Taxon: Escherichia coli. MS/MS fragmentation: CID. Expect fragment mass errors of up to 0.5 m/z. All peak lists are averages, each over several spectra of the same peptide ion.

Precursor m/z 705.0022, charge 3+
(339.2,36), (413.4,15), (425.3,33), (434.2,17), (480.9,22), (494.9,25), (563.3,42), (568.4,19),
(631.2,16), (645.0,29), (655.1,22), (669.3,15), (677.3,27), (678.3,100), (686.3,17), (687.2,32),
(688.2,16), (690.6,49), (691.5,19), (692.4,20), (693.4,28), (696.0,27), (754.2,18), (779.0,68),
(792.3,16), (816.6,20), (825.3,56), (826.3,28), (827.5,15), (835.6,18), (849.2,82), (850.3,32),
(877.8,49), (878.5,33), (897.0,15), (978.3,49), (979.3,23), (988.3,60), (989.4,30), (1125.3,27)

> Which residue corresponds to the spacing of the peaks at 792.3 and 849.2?
With a residue mass of 57.0, glycine (G) matches the gap of 56.9.

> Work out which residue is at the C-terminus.
R (arginine).

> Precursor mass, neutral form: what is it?
2111.985 Da, i.e. (m/z − 1.00728) × 3.

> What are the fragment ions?
434.2: y3 +MKR, 677.3: y5 +NE, 339.2: y5++, 792.3: y6 +D, 849.2: y7 +G, 425.3: y7++, 978.3: y8 +E, 1125.3: y9 +F, 645.0: y10++ +Y, 835.6: y14++, 655.1: b5, 754.2: b6 +V, 825.3: b7 +A, 413.4: b7++, 988.3: b8 +Y, 494.9: b8++, 568.4: b9++ +F, 897.0: b15-H2O++, 563.3: y4 or y9++, 826.3: b7 isotope, 850.3: y7 isotope, 979.3: y8 isotope, 989.4: b8 isotope

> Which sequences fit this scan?
TWRPNVAYFEGDNEMKR - near certain, 99%

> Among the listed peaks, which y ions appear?
y3, y5, y6, y7, y8, y9, y10 and y14.